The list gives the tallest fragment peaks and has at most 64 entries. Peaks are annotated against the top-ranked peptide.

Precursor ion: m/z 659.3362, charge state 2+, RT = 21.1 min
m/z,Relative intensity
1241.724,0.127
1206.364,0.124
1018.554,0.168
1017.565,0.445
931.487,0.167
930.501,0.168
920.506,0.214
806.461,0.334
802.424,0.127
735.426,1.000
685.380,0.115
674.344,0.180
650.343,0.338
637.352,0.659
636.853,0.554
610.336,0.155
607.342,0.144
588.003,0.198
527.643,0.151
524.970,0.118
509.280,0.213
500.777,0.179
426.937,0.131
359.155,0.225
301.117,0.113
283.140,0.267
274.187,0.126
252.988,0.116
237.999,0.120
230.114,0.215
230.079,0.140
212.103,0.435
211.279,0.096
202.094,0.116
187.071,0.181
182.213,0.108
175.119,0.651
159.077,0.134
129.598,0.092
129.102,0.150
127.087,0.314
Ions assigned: 175.12 [y1 +R], 274.19 [y2 +V], 735.43 [y6], 806.46 [y7 +A], 920.51 [y8 +N], 1017.57 [y9 +P], 509.28 [y9²⁺], 187.07 [b2 +AD], 301.12 [b3 +N], 500.78 [y9-NH3²⁺], 159.08 [a2], 212.10 [int NP], 230.08 [int DN], 283.14 [int PNA]
Candidate peptides:
- ADNPNAPHNIVR | secure
Elemental formula: C55H88N20O18
Calculated monoisotopic mass: 1316.6585 Da
Backbone bonds with an ion: 7 of 11
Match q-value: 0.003
Organism: Salpingoeca rosetta
Order taken from the database: A1-D2, P7-I10

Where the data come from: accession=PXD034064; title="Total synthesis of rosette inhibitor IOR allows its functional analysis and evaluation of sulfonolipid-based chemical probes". Proteolysis: trypsin.